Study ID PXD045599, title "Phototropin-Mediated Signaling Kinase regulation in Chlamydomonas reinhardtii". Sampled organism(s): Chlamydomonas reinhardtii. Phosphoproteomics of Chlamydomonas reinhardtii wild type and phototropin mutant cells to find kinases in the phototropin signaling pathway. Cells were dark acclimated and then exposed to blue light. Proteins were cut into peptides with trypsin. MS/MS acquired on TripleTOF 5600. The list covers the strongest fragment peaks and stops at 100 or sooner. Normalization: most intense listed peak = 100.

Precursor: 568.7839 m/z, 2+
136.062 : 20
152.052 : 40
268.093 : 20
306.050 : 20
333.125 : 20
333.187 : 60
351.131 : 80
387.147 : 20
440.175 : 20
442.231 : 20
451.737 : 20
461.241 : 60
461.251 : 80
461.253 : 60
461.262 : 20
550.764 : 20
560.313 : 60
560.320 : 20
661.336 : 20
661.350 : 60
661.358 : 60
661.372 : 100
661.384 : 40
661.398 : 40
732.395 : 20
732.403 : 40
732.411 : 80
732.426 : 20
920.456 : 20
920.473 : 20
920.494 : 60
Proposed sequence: ESSTATVQASR
Certainty: 0.99
Modifications: none; Elemental formula: C44H77N15O20; Calculated monoisotopic mass: 1135.5469 Da; Precursor error: +5.6 ppm; Intensity explained: 29%; Bonds covered: 6 of 10; Observed mass: 1135.553 Da
Interpreted peaks: {"333.187": "y3", "387.147": "b4-H2O", "451.737": "y9-H2O 2+", "461.251": "y4", "560.313": "y5", "661.358": "y6", "732.403": "y7", "920.473": "y9"}